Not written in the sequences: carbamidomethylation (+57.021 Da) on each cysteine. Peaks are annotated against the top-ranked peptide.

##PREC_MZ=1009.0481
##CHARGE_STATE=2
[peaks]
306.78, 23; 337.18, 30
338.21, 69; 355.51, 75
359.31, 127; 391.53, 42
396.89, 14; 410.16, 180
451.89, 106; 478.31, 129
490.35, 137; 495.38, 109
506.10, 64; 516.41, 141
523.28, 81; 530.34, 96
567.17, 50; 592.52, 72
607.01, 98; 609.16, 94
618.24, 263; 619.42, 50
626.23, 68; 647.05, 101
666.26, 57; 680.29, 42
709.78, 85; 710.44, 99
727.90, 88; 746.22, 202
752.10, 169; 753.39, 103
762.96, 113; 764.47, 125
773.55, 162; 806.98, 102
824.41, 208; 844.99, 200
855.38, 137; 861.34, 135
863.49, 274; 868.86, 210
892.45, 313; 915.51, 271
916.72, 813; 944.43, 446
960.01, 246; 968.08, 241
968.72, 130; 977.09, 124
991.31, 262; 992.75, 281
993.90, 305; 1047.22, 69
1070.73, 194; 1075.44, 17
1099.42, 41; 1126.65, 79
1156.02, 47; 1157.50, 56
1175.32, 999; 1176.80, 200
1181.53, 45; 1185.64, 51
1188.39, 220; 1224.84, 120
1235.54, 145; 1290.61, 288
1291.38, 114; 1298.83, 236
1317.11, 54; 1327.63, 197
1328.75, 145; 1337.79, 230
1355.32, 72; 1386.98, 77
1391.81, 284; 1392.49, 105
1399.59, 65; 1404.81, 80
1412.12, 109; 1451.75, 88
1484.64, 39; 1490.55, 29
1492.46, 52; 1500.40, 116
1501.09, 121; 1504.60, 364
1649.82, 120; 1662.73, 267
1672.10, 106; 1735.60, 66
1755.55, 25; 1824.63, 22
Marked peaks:
y6	680.29
y8 +VI	892.45
y9 +V	991.31
y11 +PS	1175.32
y12 +D	1290.61
y13 +T	1391.81
y14 +L	1504.60
y16 +SA	1662.73
b6	626.23
b13	1337.79
b14 +M(ox)	1484.64
y11-H2O	1157.50
b3-H2O	337.18
b3-NH3	338.21
b5-H2O	495.38
b6-NH3	609.16
b7-NH3	710.44
b8-H2O	824.41
Sequence: QLLSALTDPSVVIM(ox)ADSLK
Estimated confidence: 99%
PTMs: oxidation on M14
Theoretical neutral mass: 2016.0813 Da
Error: +0.2 ppm
Organism: Homo sapiens
Order not fixed by the main ion series: Q1-L3, S4-A5, P9-S10, V12-I13, A15-K19

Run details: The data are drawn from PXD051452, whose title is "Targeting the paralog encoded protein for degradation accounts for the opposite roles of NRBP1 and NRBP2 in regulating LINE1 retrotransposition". The origin of the sample is Homo sapiens. Experimental condition: strain: MCF-7; material: cells; extract: immunoprecipitate, in-gel trypsin digest. Digestion was done with trypsin. Fragment m/z values are accurate only to about 0.5.